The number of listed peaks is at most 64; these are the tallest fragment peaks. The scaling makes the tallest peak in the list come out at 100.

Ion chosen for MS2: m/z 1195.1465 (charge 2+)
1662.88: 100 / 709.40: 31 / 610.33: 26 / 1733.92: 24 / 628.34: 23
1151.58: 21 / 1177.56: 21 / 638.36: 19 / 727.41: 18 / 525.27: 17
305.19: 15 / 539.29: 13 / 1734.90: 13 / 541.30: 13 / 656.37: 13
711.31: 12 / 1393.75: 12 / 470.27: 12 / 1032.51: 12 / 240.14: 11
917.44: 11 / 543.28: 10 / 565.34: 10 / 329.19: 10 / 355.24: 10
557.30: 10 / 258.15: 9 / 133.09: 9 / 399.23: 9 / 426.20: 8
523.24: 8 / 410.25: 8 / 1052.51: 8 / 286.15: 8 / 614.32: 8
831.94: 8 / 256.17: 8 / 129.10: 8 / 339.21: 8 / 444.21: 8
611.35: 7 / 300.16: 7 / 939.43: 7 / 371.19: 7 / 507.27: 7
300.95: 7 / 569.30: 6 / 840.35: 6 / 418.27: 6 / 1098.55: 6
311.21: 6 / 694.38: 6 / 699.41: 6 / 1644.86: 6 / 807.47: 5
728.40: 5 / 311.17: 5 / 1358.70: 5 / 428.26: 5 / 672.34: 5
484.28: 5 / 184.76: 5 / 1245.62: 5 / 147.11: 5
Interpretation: VGTVADLAPTASIEEQLEFIGTK, confident, 98%
Modified residues: none | Calculated monoisotopic mass: 2388.2424 Da | Bond coverage: 12 of 22 | From protein: Helicase-exonuclease AddAB subunit AddB (addB, A0AAW9K0A0) | Residues: 732-754 | Organism: Carnobacterium maltaromaticum
Assigned peaks:
mz,ion
129.10,a2
147.11,y1
240.14,b3-H2O
258.15,b3
286.15,VAD internal
300.16,ADL internal
305.19,y3
329.19,GTVA internal
339.21,b4-H2O
399.23,VADL internal
410.25,b5-H2O
418.27,y4
428.26,b5
470.27,PTASI internal
525.27,b6-H2O
543.28,b6
565.34,y5
638.36,b7-H2O
656.37,b7
694.38,y6
699.41,a8
709.40,b8-H2O
727.41,b8
807.47,y7
831.94,y15^2+
1393.75,y12
1644.86,y15-H2O
1662.88,y15
1733.92,y16

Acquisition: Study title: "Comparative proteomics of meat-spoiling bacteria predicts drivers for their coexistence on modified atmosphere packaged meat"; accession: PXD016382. Recorded for this sample: material: bacterial cells; medium: meat simulation medium; time: exponential growth phase. Digestion of the proteins employed trypsin. Recorded with HCD fragmentation (instrument: Q Exactive HF-X).